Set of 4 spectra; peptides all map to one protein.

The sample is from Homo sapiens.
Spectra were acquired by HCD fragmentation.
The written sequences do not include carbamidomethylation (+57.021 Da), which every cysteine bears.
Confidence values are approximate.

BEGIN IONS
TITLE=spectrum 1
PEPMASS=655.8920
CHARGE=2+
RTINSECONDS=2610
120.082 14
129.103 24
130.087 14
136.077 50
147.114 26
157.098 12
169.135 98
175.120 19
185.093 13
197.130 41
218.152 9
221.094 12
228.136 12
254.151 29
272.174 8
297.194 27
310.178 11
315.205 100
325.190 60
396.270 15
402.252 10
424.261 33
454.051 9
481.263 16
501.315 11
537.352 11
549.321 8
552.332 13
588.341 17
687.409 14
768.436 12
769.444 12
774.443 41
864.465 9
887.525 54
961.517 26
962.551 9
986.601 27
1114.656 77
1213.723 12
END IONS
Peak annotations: 315.205 (y3); 169.135 (a2); 1114.656 (y12); 325.190 (b4); 887.525 (y9); 774.443 (y8); 197.130 (b2); 424.261 (b5); 254.151 (b3); 986.601 (y10); 297.194 (y3-H2O); 147.114 (y1); 129.103 (y1-H2O); 588.341 (y6); 130.087 (y1-NH3); 687.409 (y7); 157.098 (int. VG); 1213.723 (y13); 228.136 (int. VGA); 218.152 (y2); 549.321 (y12-NH3(2+))
Sequences that fit: {"PVGAVLSVSSVPAK": "99%"}

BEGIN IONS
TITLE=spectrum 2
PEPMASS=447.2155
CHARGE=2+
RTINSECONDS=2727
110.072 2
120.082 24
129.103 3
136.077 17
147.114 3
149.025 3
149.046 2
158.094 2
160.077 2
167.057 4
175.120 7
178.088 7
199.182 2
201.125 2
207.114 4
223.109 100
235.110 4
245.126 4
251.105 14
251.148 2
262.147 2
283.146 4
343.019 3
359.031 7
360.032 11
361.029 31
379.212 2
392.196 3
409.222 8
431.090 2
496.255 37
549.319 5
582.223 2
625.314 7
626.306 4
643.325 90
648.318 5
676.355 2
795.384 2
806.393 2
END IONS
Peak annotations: 223.109 (a2); 643.325 (y5); 496.255 (y4); 120.082 (imm. F); 136.077 (imm. Y); 251.105 (b2); 409.222 (y3); 175.120 (y1); 625.314 (y5-H2O); 245.126 (y2-NH3); 235.110 (int. FS); 207.114 (int. FS-CO); 392.196 (y3-NH3); 158.094 (y1-NH3); 806.393 (y6)
Sequences that fit: {"SYFSFSR": "99%"}

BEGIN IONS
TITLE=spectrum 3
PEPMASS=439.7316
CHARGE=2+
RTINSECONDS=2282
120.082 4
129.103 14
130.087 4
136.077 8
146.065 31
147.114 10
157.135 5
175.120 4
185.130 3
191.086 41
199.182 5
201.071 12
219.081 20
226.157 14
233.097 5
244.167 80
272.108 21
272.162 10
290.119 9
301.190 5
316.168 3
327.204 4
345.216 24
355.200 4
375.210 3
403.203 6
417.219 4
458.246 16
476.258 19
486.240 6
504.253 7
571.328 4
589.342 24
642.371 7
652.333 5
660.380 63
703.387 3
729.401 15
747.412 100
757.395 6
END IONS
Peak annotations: 747.412 (y7); 244.167 (y2); 660.380 (y6); 191.086 (a2); 345.216 (y3); 589.342 (y5); 272.108 (b3-H2O); 219.081 (b2); 476.258 (y4); 458.246 (y4-H2O); 729.401 (y7-H2O); 129.103 (y1-H2O); 226.157 (y2-H2O); 201.071 (b2-H2O); 272.162 (int. SAL); 147.114 (y1); 290.119 (b3); 642.371 (y6-H2O); 403.203 (b4); 157.135 (int. AL-CO); 233.097 (int. MT); 417.219 (int. ALMT); 571.328 (y5-H2O); 130.087 (y1-NH3); 327.204 (y3-H2O); 375.210 (a4); 185.130 (int. AL)
Sequences that fit: {"MSALMTPK": "99%"}

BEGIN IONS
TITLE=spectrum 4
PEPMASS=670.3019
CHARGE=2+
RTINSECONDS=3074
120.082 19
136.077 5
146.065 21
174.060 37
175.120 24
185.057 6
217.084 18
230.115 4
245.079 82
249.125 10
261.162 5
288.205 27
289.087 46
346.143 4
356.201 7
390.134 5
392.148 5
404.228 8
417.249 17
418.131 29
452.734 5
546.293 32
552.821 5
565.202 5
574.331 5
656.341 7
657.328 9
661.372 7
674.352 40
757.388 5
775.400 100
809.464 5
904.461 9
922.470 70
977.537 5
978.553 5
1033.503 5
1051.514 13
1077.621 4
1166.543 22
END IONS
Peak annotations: 775.400 (y6); 245.079 (int. DE); 922.470 (y7); 289.087 (b2); 674.352 (y5); 174.060 (b1); 546.293 (y4); 418.131 (b3); 288.205 (y2); 175.120 (y1); 1166.543 (y9); 146.065 (a1); 120.082 (imm. F); 217.084 (int. DE-CO); 417.249 (y3); 1051.514 (y8); 249.125 (int. FT); 657.328 (y5-NH3); 904.461 (y7-H2O); 656.341 (y5-H2O); 452.734 (y7-H2O(2+)); 1033.503 (y8-H2O); 757.388 (y6-H2O); 565.202 (b4); 392.148 (int. DEF); 390.134 (a3); 230.115 (int. TQ)
Sequences that fit: {"[Acetyl]-MDEFTQEELR": "99%"}

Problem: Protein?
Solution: DNA-(apurinic or apyrimidinic site) endonuclease 2 (APEX2, Q9UBZ4).

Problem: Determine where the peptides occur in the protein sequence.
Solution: SYFSFSR (68-74), MDEFTQEELR (116-125), PVGAVLSVSSVPAK (306-319), MSALMTPK (418-425).

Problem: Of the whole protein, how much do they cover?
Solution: Coverage: 39 of 518 residues, 8%.